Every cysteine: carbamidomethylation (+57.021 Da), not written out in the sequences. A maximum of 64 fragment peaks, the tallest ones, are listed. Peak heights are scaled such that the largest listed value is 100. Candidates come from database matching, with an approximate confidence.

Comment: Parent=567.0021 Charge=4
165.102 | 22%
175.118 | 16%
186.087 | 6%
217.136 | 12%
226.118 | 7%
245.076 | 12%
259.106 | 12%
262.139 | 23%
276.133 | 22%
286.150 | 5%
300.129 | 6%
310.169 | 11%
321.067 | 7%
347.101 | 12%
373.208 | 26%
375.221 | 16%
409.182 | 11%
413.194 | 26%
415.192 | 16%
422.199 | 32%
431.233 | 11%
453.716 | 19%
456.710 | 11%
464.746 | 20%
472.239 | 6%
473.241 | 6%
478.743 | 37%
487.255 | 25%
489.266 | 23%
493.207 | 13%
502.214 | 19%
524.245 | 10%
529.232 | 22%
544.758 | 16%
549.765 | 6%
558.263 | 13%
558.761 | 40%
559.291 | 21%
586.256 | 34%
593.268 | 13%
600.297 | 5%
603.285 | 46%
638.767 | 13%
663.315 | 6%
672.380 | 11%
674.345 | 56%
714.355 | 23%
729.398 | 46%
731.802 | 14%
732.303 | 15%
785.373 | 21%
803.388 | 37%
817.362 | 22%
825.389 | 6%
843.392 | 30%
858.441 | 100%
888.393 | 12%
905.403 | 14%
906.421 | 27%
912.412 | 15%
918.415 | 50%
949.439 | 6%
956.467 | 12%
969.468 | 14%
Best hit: REENGKEICCADEGQNLDK - high
Chemical formula: C88H145N29O37S2 | Calculated mass: 2263.9798 Da | Mass error: -0.2 ppm | Cleavages seen: 15 of 18 | Observed mass: 2263.979 Da | Order taken from the database: R1-E2, G14-Q15, D18-K19
Fragment ions:
- 186.087: int(GQ)
- 245.076: int(DE)
- 262.139: y2
- 286.150: b2
- 300.129: int(GQN)
- 321.067: int(CC)
- 347.101: int(CAD)
- 375.221: y3
- 413.194: b7-H2O²⁺
- 415.192: b3
- 422.199: b7²⁺
- 472.239: y4-NH3
- 478.743: b8²⁺
- 489.266: y4
- 529.232: b4
- 558.263: a5
- 558.761: b9²⁺
- 586.256: b5
- 600.297: y5-NH3
- 638.767: b10²⁺
- 674.345: y6
- 714.355: b6
- 731.802: b12²⁺
- 732.303: b12²⁺ isotope
- 785.373: y7-H2O
- 803.388: y7
- 825.389: b7-H2O
- 843.392: b7
- 918.415: y8
- 956.467: b8

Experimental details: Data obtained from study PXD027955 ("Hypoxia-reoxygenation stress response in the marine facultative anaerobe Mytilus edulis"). Sample origin: Mytilus edulis. Recorded for this sample: material: digestive gland mitochondria; extract: phosphoprotein enrichment; treatment: normoxic control. The digesting enzyme was trypsin. The data come from Q Exactive.